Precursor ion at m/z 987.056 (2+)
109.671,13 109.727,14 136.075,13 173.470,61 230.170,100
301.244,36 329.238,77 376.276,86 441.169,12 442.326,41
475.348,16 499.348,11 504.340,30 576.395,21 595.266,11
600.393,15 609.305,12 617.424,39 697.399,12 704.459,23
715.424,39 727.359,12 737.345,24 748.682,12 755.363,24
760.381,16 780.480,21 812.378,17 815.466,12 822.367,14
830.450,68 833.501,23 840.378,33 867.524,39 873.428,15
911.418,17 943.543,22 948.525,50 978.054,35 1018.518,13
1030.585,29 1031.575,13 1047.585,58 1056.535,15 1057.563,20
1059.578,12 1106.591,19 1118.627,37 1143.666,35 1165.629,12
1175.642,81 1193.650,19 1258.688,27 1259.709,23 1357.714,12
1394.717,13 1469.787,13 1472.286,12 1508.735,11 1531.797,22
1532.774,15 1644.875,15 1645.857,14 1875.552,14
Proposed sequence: [+229.1629]-VLGTDDLYSYLQK[+229.1629]
Confidence: 0.99
PTMs: a TMT 6/10/11-plex tag on the N-terminus and a TMT 6/10/11-plex tag on K13; Calculated monoisotopic mass: 1972.0923 Da; Explained intensity: 55%; Source protein: non-specific serine/threonine protein kinase (CHLRE_14g619166v5, A0A2K3CXV1); Position in protein: 221-233; Taxon: Chlamydomonas reinhardtii; Observed mass: 1972.097 Da
Fragment assignments: 376.276 (y_1+), 504.340 (y_2+), 617.424 (y_3+), 780.480 (y_4+), 867.524 (y_5+), 1030.585 (y_6+), 1143.666 (y_7+), 1258.688 (y_8+), 1531.797 (y_11+), 1644.875 (y_12+), 329.238 (b_1+), 442.326 (b_2+), 499.348 (b_3+), 600.393 (b_4+), 715.424 (b_5+), 830.450 (b_6+), 943.543 (b_7+), 1106.591 (b_8+), 1193.650 (b_9+), 1469.787 (b_11+), 1175.642 (b_9-H2O+), 301.244 (a_1+), 978.054 (precursor-H2O++), 136.075 (immonium Y), 230.170 (cleaved tag)

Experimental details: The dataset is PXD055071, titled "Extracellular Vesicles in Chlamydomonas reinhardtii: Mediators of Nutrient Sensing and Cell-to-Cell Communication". The sample comes from Chlamydomonas reinhardtii. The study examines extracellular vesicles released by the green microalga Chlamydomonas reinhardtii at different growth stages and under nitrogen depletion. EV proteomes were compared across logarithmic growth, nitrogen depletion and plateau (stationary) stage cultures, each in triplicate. Experimental condition: material: extracellular vesicles from culture medium. Proteins were proteolysed with trypsin. MS instrument: Orbitrap Fusion | fragmentation: HCD.